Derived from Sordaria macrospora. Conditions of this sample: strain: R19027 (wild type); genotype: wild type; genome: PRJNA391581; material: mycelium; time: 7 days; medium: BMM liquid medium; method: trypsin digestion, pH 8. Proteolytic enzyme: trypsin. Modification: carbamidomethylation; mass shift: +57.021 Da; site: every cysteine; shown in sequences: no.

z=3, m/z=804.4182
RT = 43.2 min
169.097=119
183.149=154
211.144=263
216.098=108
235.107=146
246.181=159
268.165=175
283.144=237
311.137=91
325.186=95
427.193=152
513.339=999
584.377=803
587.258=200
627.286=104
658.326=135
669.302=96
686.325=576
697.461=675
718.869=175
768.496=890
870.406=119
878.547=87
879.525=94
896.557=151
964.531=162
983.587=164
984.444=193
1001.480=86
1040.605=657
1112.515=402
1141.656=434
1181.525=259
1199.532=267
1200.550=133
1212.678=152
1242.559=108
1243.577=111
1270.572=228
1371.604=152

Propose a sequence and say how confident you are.
  WEDRVPSNQSATGSQAIAPAVVK: 0.99

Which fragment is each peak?
246.18 y2; 513.34 y5; 584.38 y6; 697.46 y7; 768.50 y8; 896.56 y9; 983.59 y10; 1040.61 y11; 1141.66 y12; 1212.68 y13; 587.26 b4; 686.33 b5; 870.41 b7; 984.44 b8; 1112.52 b9; 1199.53 b10; 1270.57 b11; 879.53 y9-NH3; 669.30 b5-NH3; 427.19 b7-NH3++; 1181.53 b10-H2O; 627.29 b11-NH3++; 658.33 a5; 169.10 int AP; 216.10 int QS; 268.17 int PAV